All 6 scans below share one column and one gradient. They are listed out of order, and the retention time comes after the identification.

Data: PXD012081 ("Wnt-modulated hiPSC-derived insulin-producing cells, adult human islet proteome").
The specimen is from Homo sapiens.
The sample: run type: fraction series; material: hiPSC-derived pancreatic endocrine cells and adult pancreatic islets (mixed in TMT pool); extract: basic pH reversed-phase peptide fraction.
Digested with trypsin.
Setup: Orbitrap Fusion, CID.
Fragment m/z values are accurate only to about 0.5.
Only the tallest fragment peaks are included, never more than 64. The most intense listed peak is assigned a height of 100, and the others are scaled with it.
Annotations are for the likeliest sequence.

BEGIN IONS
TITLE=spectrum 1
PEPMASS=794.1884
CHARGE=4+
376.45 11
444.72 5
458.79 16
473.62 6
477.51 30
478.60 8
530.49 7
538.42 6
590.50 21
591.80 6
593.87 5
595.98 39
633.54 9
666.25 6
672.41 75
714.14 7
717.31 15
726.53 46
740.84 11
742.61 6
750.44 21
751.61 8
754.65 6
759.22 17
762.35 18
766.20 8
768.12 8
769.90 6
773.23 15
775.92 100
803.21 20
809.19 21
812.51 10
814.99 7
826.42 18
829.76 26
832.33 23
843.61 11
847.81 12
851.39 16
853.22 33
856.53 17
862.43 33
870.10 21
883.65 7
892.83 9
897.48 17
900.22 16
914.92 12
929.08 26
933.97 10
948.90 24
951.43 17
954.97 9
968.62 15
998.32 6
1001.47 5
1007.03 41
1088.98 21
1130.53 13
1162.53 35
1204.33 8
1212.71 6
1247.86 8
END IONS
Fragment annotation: {"376.45": "y1 +K(tmt)", "477.51": "y2 +T", "590.50": "y3 +I", "750.44": "y4 +C(cam)", "851.39": "y5 +T", "1130.53": "y15 2+", "892.83": "b11 2+", "1007.03": "b13 2+ +ND", "1088.98": "b14 2+ +Y", "726.53": "b14 3+", "1162.53": "b15 2+ +F", "1212.71": "b16 2+ +T", "862.43": "b17 3+ +C(cam)", "900.22": "b18 3+ +I", "883.65": "b11-H2O 2+", "998.32": "b13-H2O 2+", "478.60": "y2 iso1", "751.61": "y4 iso1"}
Peptide: (tmt)-K(tmt)AAGEPIK(tmt)EGDNDYFTC(cam)ITK(tmt) (0.99)
Retention time: 89.6 min

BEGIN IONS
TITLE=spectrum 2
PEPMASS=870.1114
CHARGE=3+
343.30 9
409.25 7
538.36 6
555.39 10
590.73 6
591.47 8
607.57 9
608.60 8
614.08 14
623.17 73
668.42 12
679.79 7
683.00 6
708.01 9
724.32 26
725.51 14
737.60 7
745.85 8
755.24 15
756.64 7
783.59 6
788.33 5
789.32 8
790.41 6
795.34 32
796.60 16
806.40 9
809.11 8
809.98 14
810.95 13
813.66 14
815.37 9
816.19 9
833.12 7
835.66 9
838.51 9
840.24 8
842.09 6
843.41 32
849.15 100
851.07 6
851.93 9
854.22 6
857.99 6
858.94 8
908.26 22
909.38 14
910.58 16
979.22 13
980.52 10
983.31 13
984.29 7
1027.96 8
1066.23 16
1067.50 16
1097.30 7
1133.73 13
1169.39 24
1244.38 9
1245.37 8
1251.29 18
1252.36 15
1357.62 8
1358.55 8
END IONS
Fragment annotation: {"409.25": "y3 +HPR", "724.32": "y6 +GEE", "795.34": "y7 +A", "908.26": "y8 +I", "979.22": "y9 +A", "1066.23": "y10 +S", "1251.29": "y12 +GQ", "683.00": "y13 2+ +I", "813.66": "y15 2+ +NM(ox)", "1133.73": "y21 2+", "668.42": "b4", "755.24": "b5 +S", "983.31": "b7 +LD", "1097.30": "b8 +N", "1244.38": "b9 +M(ox)", "623.17": "b9 2+", "1357.62": "b10 +I", "708.01": "b11 2+ +G", "815.37": "b13 2+ +QS", "851.07": "b14 2+ +A", "1169.39": "b20 2+", "806.40": "b13-H2O 2+", "725.51": "y6 iso1", "909.38": "y8 iso1", "984.29": "b7 iso1", "1245.37": "b9 iso1", "1252.36": "y12 iso1", "1358.55": "b10 iso1"}
Peptide: (tmt)-LPDLSLDNM(ox)IGQSAIAGEEHPR (0.99)
Retention time: 130.3 min

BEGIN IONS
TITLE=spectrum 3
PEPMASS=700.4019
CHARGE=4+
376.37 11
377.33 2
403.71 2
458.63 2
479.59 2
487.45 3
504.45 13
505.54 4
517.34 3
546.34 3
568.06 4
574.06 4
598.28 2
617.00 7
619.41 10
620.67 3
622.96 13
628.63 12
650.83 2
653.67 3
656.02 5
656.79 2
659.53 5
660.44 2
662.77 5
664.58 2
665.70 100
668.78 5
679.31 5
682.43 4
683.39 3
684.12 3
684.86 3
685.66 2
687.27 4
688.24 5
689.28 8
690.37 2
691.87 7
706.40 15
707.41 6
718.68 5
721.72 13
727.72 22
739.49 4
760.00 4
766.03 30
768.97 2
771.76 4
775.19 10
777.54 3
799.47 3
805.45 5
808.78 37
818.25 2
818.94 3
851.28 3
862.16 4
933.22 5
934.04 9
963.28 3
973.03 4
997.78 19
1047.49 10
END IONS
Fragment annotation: {"376.37": "y1 +K(tmt)", "504.45": "y2 +Q", "619.41": "y3 +D", "706.40": "y4 +S", "805.45": "y5 +V", "775.19": "b9 2+", "622.96": "b12 3+ +STE", "997.78": "b13 2+ +Q", "665.70": "b13 3+", "1047.49": "b14 2+ +V", "727.72": "b15 3+ +S", "808.78": "b17 3+ +DQ", "689.28": "y4-NH3", "766.03": "b16 3+ or b9-H2O 2+", "377.33": "y1 iso1", "505.54": "y2 iso1", "690.37": "y4-NH3 iso1", "707.41": "y4 iso1"}
Peptide: (tmt)-LK(tmt)EVHEQLLSTEQVSDQK(tmt) (0.99)
Retention time: 79.4 min

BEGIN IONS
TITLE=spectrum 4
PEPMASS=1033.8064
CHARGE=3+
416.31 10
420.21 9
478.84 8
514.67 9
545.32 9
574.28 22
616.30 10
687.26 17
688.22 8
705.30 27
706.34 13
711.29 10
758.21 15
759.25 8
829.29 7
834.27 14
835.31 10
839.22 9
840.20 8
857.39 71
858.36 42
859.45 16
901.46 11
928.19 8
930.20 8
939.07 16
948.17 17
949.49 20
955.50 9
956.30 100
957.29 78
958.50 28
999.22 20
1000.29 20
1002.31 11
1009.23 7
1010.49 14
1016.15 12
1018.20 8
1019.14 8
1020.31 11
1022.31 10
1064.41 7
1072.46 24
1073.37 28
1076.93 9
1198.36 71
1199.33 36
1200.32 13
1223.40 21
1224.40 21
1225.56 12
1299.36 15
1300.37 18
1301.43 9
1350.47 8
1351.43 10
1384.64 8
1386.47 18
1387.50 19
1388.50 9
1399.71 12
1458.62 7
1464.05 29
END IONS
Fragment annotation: {"416.31": "y3 +LQR", "545.32": "y4 +E", "705.30": "y5 +C(cam)", "834.27": "y6 +E", "948.17": "y7 +N", "1198.36": "y9 +YS", "1299.36": "y10 +T", "1386.47": "y11 +S", "939.07": "y16 2+", "1072.46": "y19 2+ +APV", "574.28": "b3 +(tmt)-SPC(cam)", "758.21": "b5 +PS", "956.30": "b7 +VV", "478.84": "b7 2+", "1223.40": "b10 +APV", "687.26": "y5-H2O", "1018.20": "y8-NH3", "839.22": "b6-H2O", "1009.23": "b8-H2O", "829.29": "a6", "857.39": "b6 or b15 2+", "688.22": "y5-H2O iso1", "706.34": "y5 iso1", "759.25": "b5 iso1", "1199.33": "y9 iso1", "1387.50": "y11 iso1"}
Peptide: (tmt)-SPC(cam)PSVVAPVC(cam)GSDASTYSNEC(cam)ELQR (0.99)
Retention time: 77.8 min

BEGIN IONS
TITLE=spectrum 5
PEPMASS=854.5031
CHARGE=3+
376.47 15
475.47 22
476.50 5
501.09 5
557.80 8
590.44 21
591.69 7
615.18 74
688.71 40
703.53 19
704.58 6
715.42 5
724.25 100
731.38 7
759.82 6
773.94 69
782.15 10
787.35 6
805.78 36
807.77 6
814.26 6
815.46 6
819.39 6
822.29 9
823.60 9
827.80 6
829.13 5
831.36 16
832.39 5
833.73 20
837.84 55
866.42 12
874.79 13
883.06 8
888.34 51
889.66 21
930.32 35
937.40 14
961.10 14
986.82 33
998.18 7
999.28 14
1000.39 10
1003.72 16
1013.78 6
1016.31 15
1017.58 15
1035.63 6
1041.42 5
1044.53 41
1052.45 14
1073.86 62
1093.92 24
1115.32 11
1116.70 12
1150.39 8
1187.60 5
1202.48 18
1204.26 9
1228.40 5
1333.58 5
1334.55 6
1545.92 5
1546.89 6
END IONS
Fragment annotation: {"376.47": "y1 +K(tmt)", "475.47": "y2 +V", "590.44": "y3 +D", "703.53": "y4 +L", "831.36": "y5 +Q", "888.34": "y6 +G", "815.46": "b3 +(tmt)-K(tmt)VE", "501.09": "b5 2+ +QG", "615.18": "b7 2+ +LD", "688.71": "b8 2+ +F", "724.25": "b9 2+ +A", "1545.92": "b10 +V", "773.94": "b10 2+", "837.84": "b11 2+ +Q", "866.42": "b12 2+ +G", "930.32": "b13 2+ +Q", "986.82": "b14 2+ +L", "1044.53": "b15 2+ +D", "1093.92": "b16 2+ +V", "476.50": "y2 iso1", "704.58": "y4 iso1", "832.39": "y5 iso1", "1546.89": "b10 iso1"}
Peptide: (tmt)-K(tmt)VEQGLDFAVQGQLDVK(tmt) (0.99)
Retention time: 128.7 min

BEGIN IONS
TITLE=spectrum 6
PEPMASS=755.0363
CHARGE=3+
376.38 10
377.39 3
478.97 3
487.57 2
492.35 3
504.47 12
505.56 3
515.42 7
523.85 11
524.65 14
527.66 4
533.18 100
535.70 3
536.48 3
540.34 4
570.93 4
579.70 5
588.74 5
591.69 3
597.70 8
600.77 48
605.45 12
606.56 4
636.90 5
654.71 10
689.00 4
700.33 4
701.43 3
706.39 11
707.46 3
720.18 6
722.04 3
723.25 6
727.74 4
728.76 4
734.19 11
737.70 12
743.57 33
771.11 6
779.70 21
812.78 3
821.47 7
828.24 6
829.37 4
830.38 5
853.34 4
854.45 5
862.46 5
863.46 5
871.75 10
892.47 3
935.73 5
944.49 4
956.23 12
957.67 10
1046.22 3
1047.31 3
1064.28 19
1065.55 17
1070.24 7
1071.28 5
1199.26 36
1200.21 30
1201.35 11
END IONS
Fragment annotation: {"376.38": "y1 +K(tmt)", "605.45": "y3 +TQ", "706.39": "y4 +T", "853.34": "y5 +M(ox)", "1064.28": "y7 +PN", "533.18": "y7 2+", "597.70": "y8 2+ +E", "654.71": "y9 2+ +N", "862.46": "y12 2+ +C(cam)QQ", "540.34": "b2 +(tmt)-FY", "700.33": "b3 +C(cam)", "828.24": "b4 +Q", "956.23": "b5 +Q", "1070.24": "b6 +N", "1199.26": "b7 +E", "600.77": "b7 2+", "779.70": "b10 2+ +PNM(ox)", "523.85": "y7-H2O 2+", "871.75": "b12-H2O 2+ or b12-NH3 2+", "377.39": "y1 iso1", "606.56": "y3 iso1", "707.46": "y4 iso1", "829.37": "b4 iso1", "1071.28": "b6 iso1", "1200.21": "b7 iso1"}
Peptide: (tmt)-FYC(cam)QQNEPNM(ox)TTQK(tmt) (0.99)
Retention time: 32.1 min